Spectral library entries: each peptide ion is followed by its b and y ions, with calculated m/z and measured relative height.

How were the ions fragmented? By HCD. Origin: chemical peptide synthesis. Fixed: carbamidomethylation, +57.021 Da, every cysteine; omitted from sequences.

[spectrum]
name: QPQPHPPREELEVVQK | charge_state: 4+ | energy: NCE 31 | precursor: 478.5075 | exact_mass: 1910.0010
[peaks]
{147.113, 29} <y1>
{226.119, 3} <b2>
{275.171, 12} <y2>
{374.240, 12} <y3>
{441.914, 20} <y11+++>
{473.308, 10} <y4>
{487.600, 6} <y12+++>
{519.951, 7} <y13+++>
{598.794, 2} <b10++>
{602.351, 5} <y5>
{613.841, 17} <y10++>
{662.367, 100} <y11++>
{730.896, 2} <y12++>
{779.423, 3} <y13++>
{844.477, 2} <y7>

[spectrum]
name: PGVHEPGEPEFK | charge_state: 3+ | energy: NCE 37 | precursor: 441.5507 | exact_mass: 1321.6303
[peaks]
{147.113, 51} <y1>
{155.081, 41} <b2>
{196.108, 32} <b4++>
{254.150, 13} <b3>
{260.629, 15} <b5++>
{294.181, 98} <y2>
{309.156, 11} <b6++>
{337.666, 6} <b7++>
{391.209, 59} <b4>
{402.188, 21} <b8++>
{402.200, 21} <y7++>
{450.714, 6} <b9++>
{520.277, 100} <y4>
{535.251, 2} <y9++>
{617.304, 2} <b6>
{649.319, 3} <y5>
{674.326, 9} <b7>
{706.341, 26} <y6>
{803.393, 34} <y7>
{932.436, 2} <y8>

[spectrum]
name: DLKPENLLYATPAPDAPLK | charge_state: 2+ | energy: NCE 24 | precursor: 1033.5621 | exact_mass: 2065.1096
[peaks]
{147.113, 7} <y1>
{229.118, 6} <b2>
{260.197, 2} <y2>
{357.213, 26} <b3>
{357.250, 58} <y3>
{428.287, 79} <y4>
{454.266, 3} <b4>
{543.314, 2} <y5>
{583.309, 13} <b5>
{640.366, 50} <y6>
{697.352, 9} <b6>
{711.404, 5} <y7>
{808.456, 100} <y8>
{810.436, 27} <b7>
{855.459, 56} <y16++>
{909.504, 58} <y9>
{919.507, 54} <y17++>
{923.520, 33} <b8>
{960.509, 3} <b18++>
{976.049, 77} <y18++>
{980.541, 58} <y10>
{1086.583, 23} <b9>
{1143.604, 66} <y11>
{1157.620, 25} <b10>
{1256.688, 35} <y12>
{1258.668, 34} <b11>
{1355.721, 1} <b12>
{1369.773, 10} <y13>
{1426.758, 15} <b13>
{1483.816, 7} <y14>
{1523.810, 1} <b14>
{1612.858, 3} <y15>
{1638.837, 16} <b15>
{1709.911, 90} <y16>
{1920.011, 1} <b18>

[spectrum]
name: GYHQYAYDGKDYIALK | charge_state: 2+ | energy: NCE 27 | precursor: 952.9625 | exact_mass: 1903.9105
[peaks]
{147.113, 26} <y1>
{260.197, 26} <y2>
{331.234, 71} <y3>
{358.151, 94} <b3>
{486.210, 100} <b4>
{607.381, 27} <y5>
{649.273, 60} <b5>
{720.310, 67} <b6>
{823.368, 55} <b14++>
{842.920, 95} <y14++>
{879.910, 45} <b15++>
{883.373, 28} <b7>
{907.525, 40} <y8>
{998.400, 30} <b8>
{1185.615, 49} <y10>
{1256.652, 49} <y11>
{1419.715, 84} <y12>
{1547.774, 28} <y13>

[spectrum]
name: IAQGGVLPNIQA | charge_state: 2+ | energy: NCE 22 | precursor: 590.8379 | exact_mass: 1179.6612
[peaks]
{218.114, 44} <y2>
{313.187, 11} <b3>
{331.198, 10} <y3>
{526.298, 64} <b6>
{542.293, 100} <y5>
{639.382, 82} <b7>
{655.377, 47} <y6>
{850.478, 53} <b9>
{868.489, 7} <y9>
{963.562, 77} <b10>

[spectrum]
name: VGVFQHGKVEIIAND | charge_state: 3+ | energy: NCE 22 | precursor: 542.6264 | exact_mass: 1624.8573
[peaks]
{134.045, 100} <y1>
{157.097, 14} <b2>
{248.088, 39} <y2>
{256.166, 7} <b3>
{319.125, 12} <y3>
{531.293, 16} <b5>
{541.293, 8} <b10++>
{597.835, 51} <b11++>
{654.377, 58} <b12++>
{668.352, 5} <b6>
{685.857, 10} <y12++>
{689.896, 68} <b13++>
{735.391, 11} <y13++>
{746.917, 35} <b14++>
{763.902, 21} <y14++>

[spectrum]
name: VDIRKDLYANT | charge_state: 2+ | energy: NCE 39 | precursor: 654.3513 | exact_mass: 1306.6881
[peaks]
{120.066, 44} <y1>
{215.103, 42} <b2>
{234.108, 51} <y2>
{305.146, 5} <y3>
{364.208, 31} <b6++>
{420.751, 13} <b7++>
{484.288, 29} <b4>
{502.282, 11} <b8++>
{537.801, 6} <b9++>
{547.304, 4} <y9++>
{594.822, 2} <b10++>
{612.383, 8} <b5>
{727.410, 100} <b6>
{824.415, 8} <y7>
{840.494, 35} <b7>
{980.516, 3} <y8>
{1003.557, 25} <b8>
{1074.594, 18} <b9>
{1093.600, 2} <y9>
{1188.637, 3} <b10>
{1208.627, 2} <y10>

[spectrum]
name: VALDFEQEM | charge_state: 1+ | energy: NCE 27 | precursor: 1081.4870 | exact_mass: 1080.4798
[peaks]
{150.058, 32} <y1>
{171.113, 30} <b2>
{279.101, 20} <y2>
{284.197, 29} <b3>
{399.224, 89} <b4>
{407.159, 58} <y3>
{536.202, 23} <y4>
{546.292, 55} <b5>
{675.335, 100} <b6>
{683.271, 26} <y5>
{798.297, 7} <y6>
{803.393, 82} <b7>
{911.382, 17} <y7>
{932.436, 88} <b8>
{982.419, 4} <y8>